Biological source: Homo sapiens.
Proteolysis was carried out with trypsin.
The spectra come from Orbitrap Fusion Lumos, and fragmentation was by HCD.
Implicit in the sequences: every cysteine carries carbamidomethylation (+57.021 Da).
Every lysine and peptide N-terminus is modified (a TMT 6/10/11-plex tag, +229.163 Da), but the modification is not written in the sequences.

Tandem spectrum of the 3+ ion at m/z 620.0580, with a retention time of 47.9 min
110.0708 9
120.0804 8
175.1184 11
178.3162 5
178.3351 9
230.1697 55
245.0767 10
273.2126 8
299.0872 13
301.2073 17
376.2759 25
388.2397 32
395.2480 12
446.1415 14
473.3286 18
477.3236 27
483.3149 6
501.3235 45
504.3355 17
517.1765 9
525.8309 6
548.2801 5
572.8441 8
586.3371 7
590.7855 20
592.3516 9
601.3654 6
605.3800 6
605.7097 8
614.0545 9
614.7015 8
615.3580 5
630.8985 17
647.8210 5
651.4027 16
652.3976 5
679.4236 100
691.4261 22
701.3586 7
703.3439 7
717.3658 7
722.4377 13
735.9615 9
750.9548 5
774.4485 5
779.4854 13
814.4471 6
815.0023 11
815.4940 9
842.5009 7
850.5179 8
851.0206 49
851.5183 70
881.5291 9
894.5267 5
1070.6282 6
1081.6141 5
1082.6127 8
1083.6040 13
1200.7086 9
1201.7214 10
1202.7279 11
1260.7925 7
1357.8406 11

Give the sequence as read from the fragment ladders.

Precursor m/z = 620.0580, charge = 3+, neutral mass = 1857.152 Da.

From a start of water plus a proton (19.018), the y ions read from the C-terminal end:
y1 376.2759: +357.2581 = K(+229.16)
y2 477.3236: +101.0477 = T
y3 592.3516: +115.0280 = D
y? 1260.7925: +668.4409 = an unassigned stretch
y? 1357.8406: +97.0481 = P
End of the y ladder to MH+: 500.32 = an unassigned stretch

b ions, from the N-terminus, starting at a proton (1.007):
b1 301.2073: +300.2000 = A with the terminal +229.16
b2 388.2397: +87.0324 = S
b3 501.3235: +113.0838 = L/I

From these steps alone: ASLP[668.4409]DTK. Read L as L or I.

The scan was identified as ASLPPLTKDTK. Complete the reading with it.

The gap of 668.4409 is PLTK[TMT6plex], calculated 668.442.
Whole peptide: calculated 1857.154 Da, measured 1857.152.

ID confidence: 99%
Interpreted peaks:
y1	376.2759
y2	477.3236
y3	592.3516
y5^2+	525.8309
y7	1260.7925
y7^2+	630.8985
y8	1357.8406
y8^2+	679.4236
y9^2+	735.9615
y10^2+	779.4854
b1	301.2073
b2	388.2397
b3	501.3235
b9^2+	691.4261
b3-H2O	483.3149
a1	273.2126
a3	473.3286
p-H2O^3+	614.0545
int PPLTKD	881.5291
intact tag	230.1697